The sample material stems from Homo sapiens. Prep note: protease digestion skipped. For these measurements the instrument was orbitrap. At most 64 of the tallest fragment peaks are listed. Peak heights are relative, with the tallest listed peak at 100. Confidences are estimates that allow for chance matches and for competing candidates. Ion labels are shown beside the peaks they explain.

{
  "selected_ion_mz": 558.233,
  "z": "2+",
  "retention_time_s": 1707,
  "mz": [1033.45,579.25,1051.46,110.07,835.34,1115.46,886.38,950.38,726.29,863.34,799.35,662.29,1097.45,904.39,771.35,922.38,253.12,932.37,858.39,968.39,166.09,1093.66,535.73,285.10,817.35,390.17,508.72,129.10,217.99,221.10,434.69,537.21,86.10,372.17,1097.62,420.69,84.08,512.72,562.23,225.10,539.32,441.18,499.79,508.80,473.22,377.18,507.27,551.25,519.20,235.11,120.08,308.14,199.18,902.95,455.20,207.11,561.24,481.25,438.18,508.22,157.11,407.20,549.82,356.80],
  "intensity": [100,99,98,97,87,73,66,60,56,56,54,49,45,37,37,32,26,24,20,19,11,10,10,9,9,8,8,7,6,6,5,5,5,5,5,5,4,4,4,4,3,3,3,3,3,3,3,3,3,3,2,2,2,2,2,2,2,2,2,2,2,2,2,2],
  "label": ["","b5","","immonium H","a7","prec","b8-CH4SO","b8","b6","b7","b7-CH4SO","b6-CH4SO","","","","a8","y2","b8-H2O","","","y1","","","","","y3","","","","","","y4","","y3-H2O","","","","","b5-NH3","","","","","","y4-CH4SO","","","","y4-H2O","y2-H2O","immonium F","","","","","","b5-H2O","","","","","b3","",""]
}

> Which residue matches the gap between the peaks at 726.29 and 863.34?
Gap of 137.05 observed, consistent with residue mass 137.06 for histidine (H).

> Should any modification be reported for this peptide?
Yes. The peptide carries the following: oxidation on M6.

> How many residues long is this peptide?
Residue count: 9.

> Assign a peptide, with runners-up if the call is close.
RSYGDM(+15.99)HSF (confidence 0.99)

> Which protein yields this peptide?
Tribbles homolog 2 (TRIB2, Q92519), residues 132 to 140.

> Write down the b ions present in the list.
b3, b5, b6, b7 and b8.

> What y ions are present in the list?
y1, y2, y3 and y4.

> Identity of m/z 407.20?
Identity of m/z 407.20: b3 - the first 3 residues (RSY), charge 1+.